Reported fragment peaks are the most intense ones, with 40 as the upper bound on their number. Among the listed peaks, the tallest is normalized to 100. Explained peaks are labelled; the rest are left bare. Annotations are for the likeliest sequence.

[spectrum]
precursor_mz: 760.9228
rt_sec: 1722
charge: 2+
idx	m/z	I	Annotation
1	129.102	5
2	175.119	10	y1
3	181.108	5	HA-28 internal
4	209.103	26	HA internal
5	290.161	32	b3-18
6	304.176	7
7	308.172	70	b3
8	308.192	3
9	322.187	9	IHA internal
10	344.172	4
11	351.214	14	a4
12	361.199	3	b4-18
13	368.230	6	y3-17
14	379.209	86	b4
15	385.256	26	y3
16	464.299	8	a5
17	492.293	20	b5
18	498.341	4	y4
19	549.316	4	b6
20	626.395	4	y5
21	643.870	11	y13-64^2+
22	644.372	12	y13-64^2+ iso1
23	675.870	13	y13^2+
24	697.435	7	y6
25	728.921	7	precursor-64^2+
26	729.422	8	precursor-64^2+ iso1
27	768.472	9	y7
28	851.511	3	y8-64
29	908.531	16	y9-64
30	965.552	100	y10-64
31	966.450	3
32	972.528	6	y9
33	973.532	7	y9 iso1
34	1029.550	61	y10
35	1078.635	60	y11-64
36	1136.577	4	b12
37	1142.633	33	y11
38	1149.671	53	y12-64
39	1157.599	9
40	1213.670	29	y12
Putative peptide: GIHAIGGM[Oxidation]AAQIPIR
Confidence in the match: 0.99
Theoretical neutral mass: 1519.8293 Da
Intensity explained: 96%
Bond coverage: 11 of 14
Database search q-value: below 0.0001
Measured neutral mass: 1519.831 Da

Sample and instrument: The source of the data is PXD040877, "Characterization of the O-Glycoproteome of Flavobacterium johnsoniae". In terms of species, the sample is from Flavobacterium johnsoniae UW101. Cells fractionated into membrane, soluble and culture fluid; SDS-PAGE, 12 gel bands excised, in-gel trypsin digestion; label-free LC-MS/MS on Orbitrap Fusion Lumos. Sample conditions: strain: UW101; extract: SDS-PAGE gel bands, trypsin digest. The proteins underwent trypsin digestion. The instrument in this experiment was Orbitrap Fusion Lumos.